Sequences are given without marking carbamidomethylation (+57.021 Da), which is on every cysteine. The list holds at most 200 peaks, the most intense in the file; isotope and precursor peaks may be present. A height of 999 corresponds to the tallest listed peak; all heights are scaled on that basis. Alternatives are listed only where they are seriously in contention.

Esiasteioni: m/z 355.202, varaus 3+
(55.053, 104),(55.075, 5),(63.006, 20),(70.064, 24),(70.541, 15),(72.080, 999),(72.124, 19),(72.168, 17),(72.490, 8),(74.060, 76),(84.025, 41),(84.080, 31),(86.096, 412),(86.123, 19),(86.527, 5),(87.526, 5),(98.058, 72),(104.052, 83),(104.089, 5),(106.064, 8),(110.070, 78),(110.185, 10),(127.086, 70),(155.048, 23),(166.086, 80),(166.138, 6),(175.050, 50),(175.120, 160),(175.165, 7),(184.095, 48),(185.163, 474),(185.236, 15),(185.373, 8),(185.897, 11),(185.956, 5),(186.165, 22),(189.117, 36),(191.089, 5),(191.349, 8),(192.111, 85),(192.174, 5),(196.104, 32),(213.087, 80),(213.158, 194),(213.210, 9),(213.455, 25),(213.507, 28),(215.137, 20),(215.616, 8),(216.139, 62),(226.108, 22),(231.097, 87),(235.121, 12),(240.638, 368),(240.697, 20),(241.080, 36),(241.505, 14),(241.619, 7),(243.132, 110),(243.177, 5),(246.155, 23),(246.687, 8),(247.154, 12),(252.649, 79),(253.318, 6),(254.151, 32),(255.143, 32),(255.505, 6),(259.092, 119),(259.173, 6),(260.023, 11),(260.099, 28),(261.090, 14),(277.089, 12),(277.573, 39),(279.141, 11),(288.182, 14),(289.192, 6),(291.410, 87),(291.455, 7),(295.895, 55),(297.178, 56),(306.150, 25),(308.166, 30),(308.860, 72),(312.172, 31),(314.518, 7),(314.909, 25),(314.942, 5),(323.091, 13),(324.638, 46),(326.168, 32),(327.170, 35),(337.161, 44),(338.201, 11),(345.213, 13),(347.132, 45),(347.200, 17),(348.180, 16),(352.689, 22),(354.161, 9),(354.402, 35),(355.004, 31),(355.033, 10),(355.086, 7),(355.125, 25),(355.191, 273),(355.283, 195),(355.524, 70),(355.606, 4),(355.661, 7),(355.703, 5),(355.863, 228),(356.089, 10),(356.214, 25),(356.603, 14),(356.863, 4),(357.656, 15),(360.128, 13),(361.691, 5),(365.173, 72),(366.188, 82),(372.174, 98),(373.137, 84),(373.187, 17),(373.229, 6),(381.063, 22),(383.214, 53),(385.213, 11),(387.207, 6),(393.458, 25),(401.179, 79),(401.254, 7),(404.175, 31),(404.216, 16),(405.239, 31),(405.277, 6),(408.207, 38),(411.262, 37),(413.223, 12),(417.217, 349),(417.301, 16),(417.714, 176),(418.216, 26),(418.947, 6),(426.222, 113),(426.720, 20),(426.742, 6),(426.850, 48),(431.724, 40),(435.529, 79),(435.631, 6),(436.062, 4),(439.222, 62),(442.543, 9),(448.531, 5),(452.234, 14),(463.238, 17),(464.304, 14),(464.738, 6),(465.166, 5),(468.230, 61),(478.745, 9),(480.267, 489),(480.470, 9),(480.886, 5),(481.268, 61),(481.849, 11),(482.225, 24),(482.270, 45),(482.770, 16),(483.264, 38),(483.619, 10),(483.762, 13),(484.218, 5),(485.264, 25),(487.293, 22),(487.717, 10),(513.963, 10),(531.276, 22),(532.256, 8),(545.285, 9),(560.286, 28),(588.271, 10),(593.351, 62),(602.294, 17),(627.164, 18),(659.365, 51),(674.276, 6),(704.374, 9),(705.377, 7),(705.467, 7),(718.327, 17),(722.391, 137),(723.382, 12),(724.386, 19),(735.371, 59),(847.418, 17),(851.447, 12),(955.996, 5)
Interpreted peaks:
mz,ion
175.12,y1
246.16,y2
383.21,y3
192.11,y3^2
480.27,y4
240.64,y4^2
593.35,y5
297.18,y5^2
722.39,y6
851.45,y7
426.22,y7^2
213.16,b2
366.19,y3-NH3
463.24,y4-NH3
704.37,y6-H2O
352.69,y6-H2O^2
417.22,y7-H2O^2
185.16,a2
215.14,internal LE-CO
231.10,internal EE-CO
241.08,internal EE-H2O
243.13,internal LE
259.09,internal EE
372.17,internal LEE
70.06,imm P
72.08,imm V
86.10,imm L/I
110.07,imm H
417.71,y7-H2O^2 isotope
418.22,y7-H2O^2 2nd isotope
426.72,y7^2 isotope
481.27,y4 isotope
705.38,y6-H2O isotope
Assignment: VLEEIPHAR, almost certain, 99%
Modified residues: none
Calculated mass: 1062.5822 Da
Intensity explained: 52%
Cleavages seen: 7 of 8
Protein's organism: Haloferax mediterranei
Observed mass: 1062.584 Da
Order not fixed by the main ion series: V1-L2

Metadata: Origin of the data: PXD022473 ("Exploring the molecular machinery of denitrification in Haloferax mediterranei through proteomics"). Taxon: Haloferax mediterranei ATCC 33500. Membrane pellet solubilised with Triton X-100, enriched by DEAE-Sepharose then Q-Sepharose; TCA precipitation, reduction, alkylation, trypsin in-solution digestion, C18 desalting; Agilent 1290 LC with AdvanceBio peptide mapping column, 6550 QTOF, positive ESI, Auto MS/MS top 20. Conditions of this sample: strain: R-4 (ATCC 33500); material: membrane fraction (detergent micelles); genotype: wild type; treatment: anaerobic with 50 mM nitrate (denitrifying); time: 6 days anaerobic incubation; medium: 20% salt water with 0.5% yeast extract; extract: Triton X-100 solubilised membrane proteins; method: reversed-phase peptide LC, positive ESI QTOF, Auto MS/MS. Digestion: trypsin. Fragmentation technique: CID.